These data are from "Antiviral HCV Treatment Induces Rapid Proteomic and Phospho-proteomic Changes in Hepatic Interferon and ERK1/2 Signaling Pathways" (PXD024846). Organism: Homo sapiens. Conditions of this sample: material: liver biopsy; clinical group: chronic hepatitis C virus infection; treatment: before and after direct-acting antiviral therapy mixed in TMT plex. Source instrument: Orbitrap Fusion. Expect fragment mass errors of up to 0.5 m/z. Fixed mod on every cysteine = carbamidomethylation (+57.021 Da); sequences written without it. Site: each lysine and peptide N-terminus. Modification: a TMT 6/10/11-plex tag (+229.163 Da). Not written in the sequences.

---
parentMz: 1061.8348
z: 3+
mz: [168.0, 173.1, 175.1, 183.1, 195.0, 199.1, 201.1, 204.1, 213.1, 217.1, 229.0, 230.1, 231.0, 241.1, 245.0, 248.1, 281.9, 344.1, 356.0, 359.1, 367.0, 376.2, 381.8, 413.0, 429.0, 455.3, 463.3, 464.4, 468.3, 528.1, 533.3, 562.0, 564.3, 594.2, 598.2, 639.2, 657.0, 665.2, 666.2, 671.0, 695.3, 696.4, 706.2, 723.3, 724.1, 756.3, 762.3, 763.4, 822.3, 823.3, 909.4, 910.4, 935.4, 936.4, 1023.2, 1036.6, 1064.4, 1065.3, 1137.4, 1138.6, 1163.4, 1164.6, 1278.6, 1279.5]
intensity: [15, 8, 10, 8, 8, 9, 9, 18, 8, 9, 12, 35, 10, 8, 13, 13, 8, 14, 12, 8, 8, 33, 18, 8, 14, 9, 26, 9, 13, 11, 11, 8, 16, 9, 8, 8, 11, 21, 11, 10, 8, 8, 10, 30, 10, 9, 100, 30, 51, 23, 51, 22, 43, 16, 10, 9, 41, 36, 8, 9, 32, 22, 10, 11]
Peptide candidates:
#1 NYSEVIEVDES(ph)DVEEDIFPTTSK: 99%
Mods: phosphorylation on S11
Elemental formula: C130[13C]8H214N27[15N]2O54P
Precursor mass error: -0.4 ppm
Backbone bonds with an ion: 15 of 22
Organism: Homo sapiens
Order not fixed by the main ion series: Y2-S3, E10-E15, D16-I17
Peaks accounted for: 344.1 = b1, 376.2 = y1, 381.8 = y5^2+, 455.3 = y6^2+, 463.3 = y2, 464.4 = y2 isotope, 468.3 = b6^2+, 564.3 = y3, 594.2 = b3, 665.2 = y4, 666.2 = y4 isotope, 695.3 = a4, 706.2 = b4-17, 723.3 = b4, 724.1 = b4 isotope, 762.3 = y5, 763.4 = y5 isotope, 822.3 = b5, 823.3 = b5 isotope, 909.4 = y6, 935.4 = b6, 936.4 = b6 isotope, 1064.4 = b7, 1137.4 = y8, 1163.4 = b8, 1164.6 = b8 isotope, 1278.6 = b9